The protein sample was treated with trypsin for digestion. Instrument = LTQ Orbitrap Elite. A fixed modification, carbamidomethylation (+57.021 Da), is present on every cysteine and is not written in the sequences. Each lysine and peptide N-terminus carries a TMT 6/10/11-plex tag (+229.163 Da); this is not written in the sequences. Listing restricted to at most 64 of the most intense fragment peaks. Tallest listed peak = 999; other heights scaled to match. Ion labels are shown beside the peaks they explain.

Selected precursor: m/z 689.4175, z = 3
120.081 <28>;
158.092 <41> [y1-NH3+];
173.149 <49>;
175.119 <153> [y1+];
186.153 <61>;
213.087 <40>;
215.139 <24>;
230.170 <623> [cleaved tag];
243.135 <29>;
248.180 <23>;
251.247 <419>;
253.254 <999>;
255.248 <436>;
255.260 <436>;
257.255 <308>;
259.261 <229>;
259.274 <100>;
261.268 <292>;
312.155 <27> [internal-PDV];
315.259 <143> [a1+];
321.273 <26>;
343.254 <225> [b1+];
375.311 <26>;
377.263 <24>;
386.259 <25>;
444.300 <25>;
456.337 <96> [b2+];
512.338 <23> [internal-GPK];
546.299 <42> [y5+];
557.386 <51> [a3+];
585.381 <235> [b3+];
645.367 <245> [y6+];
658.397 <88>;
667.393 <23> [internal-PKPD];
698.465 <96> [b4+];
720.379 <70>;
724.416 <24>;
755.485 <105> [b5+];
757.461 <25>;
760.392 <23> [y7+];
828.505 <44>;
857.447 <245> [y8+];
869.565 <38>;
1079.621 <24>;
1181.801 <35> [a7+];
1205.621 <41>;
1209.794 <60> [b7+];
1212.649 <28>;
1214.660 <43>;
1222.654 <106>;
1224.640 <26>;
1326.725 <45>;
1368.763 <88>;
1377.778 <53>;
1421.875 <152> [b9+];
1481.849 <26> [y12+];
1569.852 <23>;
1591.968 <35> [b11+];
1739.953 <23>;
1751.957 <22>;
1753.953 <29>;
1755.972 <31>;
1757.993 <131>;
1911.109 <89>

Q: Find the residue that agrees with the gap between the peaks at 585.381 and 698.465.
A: A difference of 113.084 is observed; it matches leucine or isoleucine (L/I), residue mass 113.084.

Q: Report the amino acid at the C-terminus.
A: Arginine [R].

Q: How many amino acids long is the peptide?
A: Length: 15 residues.

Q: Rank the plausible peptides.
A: LLELGPKPDVAAQTR
Probability: 0.99
Not ruled out: none found

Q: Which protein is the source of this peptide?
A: Coatomer subunit alpha (MGAL_10B085042, A0A8B6EAM9), residues 1129 to 1143.

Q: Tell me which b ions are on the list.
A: b1, b2, b3, b4, b5, b7, b9 and b11.